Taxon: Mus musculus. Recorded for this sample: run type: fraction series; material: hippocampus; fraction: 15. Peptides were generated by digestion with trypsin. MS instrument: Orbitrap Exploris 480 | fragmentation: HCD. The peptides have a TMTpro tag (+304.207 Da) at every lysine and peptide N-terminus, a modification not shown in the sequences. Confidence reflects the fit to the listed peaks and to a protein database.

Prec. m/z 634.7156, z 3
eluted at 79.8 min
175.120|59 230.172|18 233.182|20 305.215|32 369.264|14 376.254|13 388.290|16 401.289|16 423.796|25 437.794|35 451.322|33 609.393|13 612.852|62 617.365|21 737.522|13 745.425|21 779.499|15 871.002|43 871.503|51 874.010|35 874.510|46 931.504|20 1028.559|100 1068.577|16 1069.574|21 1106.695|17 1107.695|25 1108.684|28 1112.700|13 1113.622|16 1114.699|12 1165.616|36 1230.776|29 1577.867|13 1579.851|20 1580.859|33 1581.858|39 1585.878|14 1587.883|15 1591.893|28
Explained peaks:
ion	m/z
y1	175.120
intact tag	305.215
b1++	369.264
y3	401.289
b2++	437.794
y5	617.365
b1	737.522
y6	745.425
y7	931.504
y8	1028.559
y9	1165.616
Candidates:
#1 KHPWQSELLR, 99%
Chemical formula: C75[13C]14H142N20[15N]4O21; Precursor mass error: +6.2 ppm; Intensity explained: 33%; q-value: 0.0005; Protein match: BTB/POZ domain-containing protein KCTD16 (Kctd16, Q5DTY9); Stretches of unproven order: S6-E7